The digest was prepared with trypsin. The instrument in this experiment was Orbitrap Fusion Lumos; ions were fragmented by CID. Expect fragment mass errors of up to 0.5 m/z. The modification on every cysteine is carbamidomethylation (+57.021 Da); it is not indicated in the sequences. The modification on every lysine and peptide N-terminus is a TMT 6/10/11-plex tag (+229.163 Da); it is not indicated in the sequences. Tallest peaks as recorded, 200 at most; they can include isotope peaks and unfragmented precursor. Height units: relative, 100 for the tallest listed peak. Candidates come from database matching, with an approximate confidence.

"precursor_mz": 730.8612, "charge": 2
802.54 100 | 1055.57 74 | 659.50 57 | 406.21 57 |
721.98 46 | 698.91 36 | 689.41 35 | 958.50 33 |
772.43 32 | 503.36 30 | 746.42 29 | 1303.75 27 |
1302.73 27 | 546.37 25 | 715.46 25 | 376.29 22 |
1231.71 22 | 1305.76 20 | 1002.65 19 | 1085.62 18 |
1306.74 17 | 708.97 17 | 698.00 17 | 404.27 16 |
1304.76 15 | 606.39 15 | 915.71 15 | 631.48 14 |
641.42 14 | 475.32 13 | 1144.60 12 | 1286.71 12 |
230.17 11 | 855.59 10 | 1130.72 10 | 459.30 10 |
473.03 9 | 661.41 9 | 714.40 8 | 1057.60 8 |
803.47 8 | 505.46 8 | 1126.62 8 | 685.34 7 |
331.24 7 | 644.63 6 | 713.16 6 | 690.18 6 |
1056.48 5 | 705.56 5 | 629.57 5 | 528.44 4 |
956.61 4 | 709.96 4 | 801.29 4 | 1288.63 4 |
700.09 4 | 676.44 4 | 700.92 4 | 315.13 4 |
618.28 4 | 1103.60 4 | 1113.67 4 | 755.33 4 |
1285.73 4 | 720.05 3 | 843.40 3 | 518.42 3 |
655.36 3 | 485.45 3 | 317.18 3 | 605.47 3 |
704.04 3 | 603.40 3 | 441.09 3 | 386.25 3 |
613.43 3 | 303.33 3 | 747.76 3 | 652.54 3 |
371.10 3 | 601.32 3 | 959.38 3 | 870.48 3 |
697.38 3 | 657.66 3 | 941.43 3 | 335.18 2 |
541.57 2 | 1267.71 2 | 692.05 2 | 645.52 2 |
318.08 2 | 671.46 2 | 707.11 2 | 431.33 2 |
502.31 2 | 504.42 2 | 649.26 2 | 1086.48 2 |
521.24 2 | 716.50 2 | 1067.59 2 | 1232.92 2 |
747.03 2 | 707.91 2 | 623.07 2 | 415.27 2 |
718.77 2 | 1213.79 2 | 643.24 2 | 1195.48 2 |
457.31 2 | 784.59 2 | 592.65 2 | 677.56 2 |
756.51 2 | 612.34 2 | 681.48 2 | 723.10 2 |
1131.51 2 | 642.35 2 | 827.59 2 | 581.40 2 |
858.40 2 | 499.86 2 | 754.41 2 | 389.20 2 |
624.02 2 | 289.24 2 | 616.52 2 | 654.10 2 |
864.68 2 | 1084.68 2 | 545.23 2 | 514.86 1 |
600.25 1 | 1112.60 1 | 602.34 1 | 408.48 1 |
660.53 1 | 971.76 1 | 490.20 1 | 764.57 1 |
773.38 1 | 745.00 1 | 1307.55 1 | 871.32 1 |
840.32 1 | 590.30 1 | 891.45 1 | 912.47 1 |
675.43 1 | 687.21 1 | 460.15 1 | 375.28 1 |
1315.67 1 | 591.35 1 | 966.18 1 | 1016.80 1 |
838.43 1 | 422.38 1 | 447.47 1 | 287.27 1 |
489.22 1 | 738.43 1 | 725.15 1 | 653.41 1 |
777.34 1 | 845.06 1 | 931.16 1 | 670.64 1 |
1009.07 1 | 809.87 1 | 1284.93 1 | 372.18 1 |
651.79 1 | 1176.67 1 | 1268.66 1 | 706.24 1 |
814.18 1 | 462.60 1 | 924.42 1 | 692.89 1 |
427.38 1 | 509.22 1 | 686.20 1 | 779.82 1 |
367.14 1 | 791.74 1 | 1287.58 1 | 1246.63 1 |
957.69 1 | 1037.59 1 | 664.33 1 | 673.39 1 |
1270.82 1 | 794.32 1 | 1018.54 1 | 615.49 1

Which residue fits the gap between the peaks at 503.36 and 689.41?
Gap: 186.05 | Match: tryptophan (W) | Residue mass: 186.08

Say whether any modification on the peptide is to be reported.
No, nothing to report.

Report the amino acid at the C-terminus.
Arginine (R).

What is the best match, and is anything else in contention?
#1 SSVWGPPDACR	99%

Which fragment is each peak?
335.18 -> y2+, 376.29 -> a2+, 386.25 -> b2-H2O+, 404.27 -> b2+, 406.21 -> y3+, 475.32 -> a3+, 503.36 -> b3+, 504.42 -> b3+ M+1, 521.24 -> y4+, 601.32 -> y5-NH3+, 602.34 -> y5-NH3+ M+1, 618.28 -> y5+, 661.41 -> a4+, 671.46 -> b4-H2O+, 689.41 -> b4+, 697.38 -> y6-H2O+, 715.46 -> y6+, 716.50 -> y6+ M+1, 721.98 -> precursor-H2O++, 746.42 -> b5+, 755.33 -> y7-NH3+, 756.51 -> y7-NH3+ M+1, 772.43 -> y7+, 773.38 -> y7+ M+1, 843.40 -> b6+, 941.43 -> y8-NH3+, 958.50 -> y8+, 959.38 -> y8+ M+1, 1055.57 -> b8+, 1056.48 -> b8+ M+1, 1057.60 -> y9+, 1144.60 -> y10+, 1286.71 -> b10+, 1287.58 -> b10+ M+1